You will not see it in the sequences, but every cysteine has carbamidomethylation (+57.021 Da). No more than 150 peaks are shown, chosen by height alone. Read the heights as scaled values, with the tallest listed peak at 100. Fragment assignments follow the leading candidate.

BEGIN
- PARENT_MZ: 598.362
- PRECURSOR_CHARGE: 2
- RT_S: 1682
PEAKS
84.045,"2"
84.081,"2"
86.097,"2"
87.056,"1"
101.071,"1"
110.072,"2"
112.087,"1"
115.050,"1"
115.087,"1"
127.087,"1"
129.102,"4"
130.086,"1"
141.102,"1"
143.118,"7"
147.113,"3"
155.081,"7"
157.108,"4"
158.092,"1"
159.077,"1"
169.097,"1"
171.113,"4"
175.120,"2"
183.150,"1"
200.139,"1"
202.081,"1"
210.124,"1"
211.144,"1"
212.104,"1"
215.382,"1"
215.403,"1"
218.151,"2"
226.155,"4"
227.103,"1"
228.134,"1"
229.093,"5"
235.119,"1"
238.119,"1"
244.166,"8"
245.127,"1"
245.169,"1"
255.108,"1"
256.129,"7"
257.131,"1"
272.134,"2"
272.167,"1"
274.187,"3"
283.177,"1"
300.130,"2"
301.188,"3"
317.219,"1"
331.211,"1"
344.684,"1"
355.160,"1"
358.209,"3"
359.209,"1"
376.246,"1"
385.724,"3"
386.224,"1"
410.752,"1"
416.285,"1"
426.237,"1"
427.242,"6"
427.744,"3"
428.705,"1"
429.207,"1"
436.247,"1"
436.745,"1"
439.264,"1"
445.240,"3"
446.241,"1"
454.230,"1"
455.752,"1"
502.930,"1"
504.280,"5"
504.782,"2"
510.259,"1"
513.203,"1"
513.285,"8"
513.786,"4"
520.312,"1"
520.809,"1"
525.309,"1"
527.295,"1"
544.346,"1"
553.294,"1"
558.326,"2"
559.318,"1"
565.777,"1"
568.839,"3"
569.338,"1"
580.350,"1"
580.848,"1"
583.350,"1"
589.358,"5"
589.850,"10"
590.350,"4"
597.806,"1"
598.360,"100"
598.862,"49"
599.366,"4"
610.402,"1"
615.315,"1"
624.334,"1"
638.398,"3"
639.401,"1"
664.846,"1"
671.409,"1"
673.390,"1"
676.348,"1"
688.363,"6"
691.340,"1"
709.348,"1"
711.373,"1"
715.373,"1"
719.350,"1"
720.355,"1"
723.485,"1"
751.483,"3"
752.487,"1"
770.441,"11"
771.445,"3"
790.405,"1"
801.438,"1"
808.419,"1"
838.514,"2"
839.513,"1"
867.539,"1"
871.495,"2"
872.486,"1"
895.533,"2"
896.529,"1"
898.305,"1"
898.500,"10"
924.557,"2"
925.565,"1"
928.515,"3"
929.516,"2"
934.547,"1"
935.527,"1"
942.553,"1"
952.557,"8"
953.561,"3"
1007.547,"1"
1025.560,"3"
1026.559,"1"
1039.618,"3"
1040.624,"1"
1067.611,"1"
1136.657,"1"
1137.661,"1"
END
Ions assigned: 147.113 y1 | 244.166 y2 | 301.188 y3 | 358.209 y4 | 445.240 y5 | 558.326 y6 | 671.409 y7 | 942.553 y10 | 1039.618 y11 | 520.312 y11^2 | 525.309 b5 | 638.398 b6 | 751.483 b7 | 376.246 b7^2 | 838.514 b8 | 895.533 b9 | 952.557 b10 | 129.102 y1-18 | 130.086 y1-17 | 226.155 y2-18 | 283.177 y3-18 | 924.557 y10-18 | 410.752 b8-18^2 | 439.264 b9-18^2 | 934.547 b10-18 | 935.527 b10-17 | 610.402 a6 | 723.485 a7 | 867.539 a9 | 589.358 prec-18^2 | 589.850 prec-17^2 | 598.360 prec^2 | 202.081 int(SGG) | 212.104 int(GGP) | 238.119 int(PSA-18) | 256.129 int(PSA) | 84.081 imm. K-17 | 86.097 imm. L/I | 112.087 imm. R-17 | 245.169 y2 M+1 | 257.131 int(PSA) M+1 | 359.209 y4 M+1 | 446.241 y5 M+1 | 520.809 y11^2 M+1 | 590.350 prec-17^2 M+1 | 598.862 prec^2 M+1 | 599.366 prec^2 M+2 | 639.401 b6 M+1 | 752.487 b7 M+1 | 839.513 b8 M+1 | 896.529 b9 M+1 | 925.565 y10-18 M+1 | 953.561 b10 M+1 | 1040.624 y11 M+1
Match: RPSALILSGGPK
Confidence: 99%
Modifications: none
Theoretical neutral mass: 1194.7085 Da
Share of listed intensity explained: 61%
Backbone bonds with an ion: 9 of 11
Organism: Frankia alni
Measured neutral mass: 1194.709 Da
Likely co-fragmented peptide: AVPGTPEQVVAK [z=2] - 171.113 b2 | 218.151 y2 | 317.219 y3 | 416.285 y4 | 426.237 b5 | 544.346 y5 | 673.390 y6 | 770.441 y7 | 928.515 y9 | 1025.560 y10

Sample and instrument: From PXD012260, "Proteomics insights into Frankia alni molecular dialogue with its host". Sample organism: Frankia alni ACN14a. Sample conditions: strain: ACN14a. Digestion of the proteins employed trypsin. Mass spectrometer used: Q Exactive.